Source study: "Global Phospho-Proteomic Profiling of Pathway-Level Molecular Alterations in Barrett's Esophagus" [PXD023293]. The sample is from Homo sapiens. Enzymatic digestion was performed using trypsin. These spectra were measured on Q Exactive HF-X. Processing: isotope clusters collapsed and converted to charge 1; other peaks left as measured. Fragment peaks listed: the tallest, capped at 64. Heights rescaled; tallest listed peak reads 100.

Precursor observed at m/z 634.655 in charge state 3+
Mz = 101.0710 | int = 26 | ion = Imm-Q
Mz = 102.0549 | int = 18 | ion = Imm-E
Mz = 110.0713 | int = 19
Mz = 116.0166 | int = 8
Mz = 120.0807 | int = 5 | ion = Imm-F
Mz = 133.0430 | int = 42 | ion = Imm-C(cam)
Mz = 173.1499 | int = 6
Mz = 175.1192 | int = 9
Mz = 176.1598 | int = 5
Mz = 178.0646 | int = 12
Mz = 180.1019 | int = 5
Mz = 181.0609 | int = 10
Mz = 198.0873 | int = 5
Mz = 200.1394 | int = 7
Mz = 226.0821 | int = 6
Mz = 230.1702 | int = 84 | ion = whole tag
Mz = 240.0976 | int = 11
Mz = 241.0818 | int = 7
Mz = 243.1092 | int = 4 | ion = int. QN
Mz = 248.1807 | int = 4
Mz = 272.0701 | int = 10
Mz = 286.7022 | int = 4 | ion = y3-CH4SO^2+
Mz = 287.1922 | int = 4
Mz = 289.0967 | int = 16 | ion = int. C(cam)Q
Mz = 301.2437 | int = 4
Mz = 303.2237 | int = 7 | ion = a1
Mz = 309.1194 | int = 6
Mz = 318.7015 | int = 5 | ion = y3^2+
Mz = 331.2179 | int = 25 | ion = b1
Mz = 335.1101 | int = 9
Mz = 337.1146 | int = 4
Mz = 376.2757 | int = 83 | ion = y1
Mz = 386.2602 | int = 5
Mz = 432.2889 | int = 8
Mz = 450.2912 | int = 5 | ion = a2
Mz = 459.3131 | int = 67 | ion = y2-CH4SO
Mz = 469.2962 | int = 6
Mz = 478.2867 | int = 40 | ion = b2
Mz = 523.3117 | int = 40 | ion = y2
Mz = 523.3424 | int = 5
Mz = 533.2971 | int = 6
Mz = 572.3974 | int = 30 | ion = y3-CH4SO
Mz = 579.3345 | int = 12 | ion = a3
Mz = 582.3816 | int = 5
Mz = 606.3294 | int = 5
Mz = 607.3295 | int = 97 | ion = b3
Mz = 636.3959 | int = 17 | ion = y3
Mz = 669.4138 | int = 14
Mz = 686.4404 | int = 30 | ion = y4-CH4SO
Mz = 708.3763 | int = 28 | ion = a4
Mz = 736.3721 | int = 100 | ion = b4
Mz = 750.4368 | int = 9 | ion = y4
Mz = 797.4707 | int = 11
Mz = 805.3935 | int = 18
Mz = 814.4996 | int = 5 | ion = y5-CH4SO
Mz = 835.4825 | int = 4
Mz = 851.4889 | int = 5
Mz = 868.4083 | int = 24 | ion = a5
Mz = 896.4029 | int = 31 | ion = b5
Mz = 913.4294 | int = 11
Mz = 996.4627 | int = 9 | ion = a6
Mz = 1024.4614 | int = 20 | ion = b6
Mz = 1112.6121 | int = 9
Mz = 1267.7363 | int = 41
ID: (tmt)-TFEEC(cam)QQNLM(ox)K(tmt)
Est. probability: 0.99
Theoretical neutral mass: 1900.9429 Da
Intensity explained: 74%
Bonds covered: 10 of 10
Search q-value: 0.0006
Source protein: E3 SUMO-protein ligase RanBP2 (RANBP2, P49792)
Position in protein: 3036-3046
Taxon: Homo sapiens
Order not fixed by the main ion series: none